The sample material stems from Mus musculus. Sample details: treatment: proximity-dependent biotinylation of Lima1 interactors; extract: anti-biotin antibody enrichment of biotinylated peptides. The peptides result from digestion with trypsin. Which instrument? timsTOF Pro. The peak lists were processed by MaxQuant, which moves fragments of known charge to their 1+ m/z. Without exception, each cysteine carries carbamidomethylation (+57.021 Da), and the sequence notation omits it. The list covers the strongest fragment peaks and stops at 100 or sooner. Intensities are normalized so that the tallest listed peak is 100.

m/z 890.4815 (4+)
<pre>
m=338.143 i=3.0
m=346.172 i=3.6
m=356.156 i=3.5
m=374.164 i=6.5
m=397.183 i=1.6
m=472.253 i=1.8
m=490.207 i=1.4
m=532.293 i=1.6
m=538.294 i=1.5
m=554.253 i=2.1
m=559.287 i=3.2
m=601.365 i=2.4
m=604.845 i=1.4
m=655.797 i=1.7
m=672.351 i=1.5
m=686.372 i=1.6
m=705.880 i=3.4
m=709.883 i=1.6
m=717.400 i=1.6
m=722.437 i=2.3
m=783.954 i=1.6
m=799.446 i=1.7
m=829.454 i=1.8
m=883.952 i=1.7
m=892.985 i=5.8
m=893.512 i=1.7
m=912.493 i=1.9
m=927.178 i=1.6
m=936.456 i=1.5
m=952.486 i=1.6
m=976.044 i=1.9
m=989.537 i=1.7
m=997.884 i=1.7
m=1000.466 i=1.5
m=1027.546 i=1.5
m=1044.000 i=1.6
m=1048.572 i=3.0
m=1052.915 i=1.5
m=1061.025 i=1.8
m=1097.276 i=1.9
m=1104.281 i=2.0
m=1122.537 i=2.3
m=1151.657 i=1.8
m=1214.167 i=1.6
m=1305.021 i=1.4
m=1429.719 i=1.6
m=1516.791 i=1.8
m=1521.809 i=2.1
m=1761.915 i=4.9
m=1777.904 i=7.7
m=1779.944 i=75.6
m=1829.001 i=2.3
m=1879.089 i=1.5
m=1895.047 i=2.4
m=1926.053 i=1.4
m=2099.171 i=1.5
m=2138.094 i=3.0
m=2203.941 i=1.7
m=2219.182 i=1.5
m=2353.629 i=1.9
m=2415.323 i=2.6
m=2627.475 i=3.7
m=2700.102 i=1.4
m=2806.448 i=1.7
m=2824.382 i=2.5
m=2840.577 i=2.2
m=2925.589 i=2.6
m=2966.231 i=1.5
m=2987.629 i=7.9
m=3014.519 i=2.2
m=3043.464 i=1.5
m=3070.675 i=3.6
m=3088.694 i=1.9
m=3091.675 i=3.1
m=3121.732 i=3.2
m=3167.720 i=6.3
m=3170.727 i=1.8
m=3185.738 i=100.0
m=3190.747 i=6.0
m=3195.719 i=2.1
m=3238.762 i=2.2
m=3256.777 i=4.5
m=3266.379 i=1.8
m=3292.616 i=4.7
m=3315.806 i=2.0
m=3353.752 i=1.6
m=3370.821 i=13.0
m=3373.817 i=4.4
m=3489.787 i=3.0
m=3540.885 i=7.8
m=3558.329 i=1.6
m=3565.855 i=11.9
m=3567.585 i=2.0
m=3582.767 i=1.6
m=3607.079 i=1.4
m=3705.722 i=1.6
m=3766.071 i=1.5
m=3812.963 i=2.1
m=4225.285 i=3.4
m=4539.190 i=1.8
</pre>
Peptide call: STGGAPTFNVTVTM(+15.99)TAKTLVLLMGKEGVHGGLINK
Match probability: 55%
Runners-up: STGGAPTFNVTVTMTAKTLVLLM(+15.99)GKEGVHGGLINK - 35%
Too few site-determining ions to place the modification firmly.
Precursor neutral mass: 3557.897 Da
What each peak is (best match): 601.37 y6; 1151.66 y11; 604.85 y12++; 1879.09 y18; 1214.17 y23++; 2627.48 y25; 2840.58 y27; 2987.63 y28; 3088.69 y29; 3185.74 y30; 3256.78 y31; 3370.82 y33; 374.16 b5; 3070.68 y29-H2O; 3121.73 y30-CH4SO; 3238.76 y31-H2O; 3353.75 y33-NH3; 356.16 b5-H2O; 554.25 b7-H2O; 346.17 a5; 1779.94 prec++; 559.29 int(PTFNV)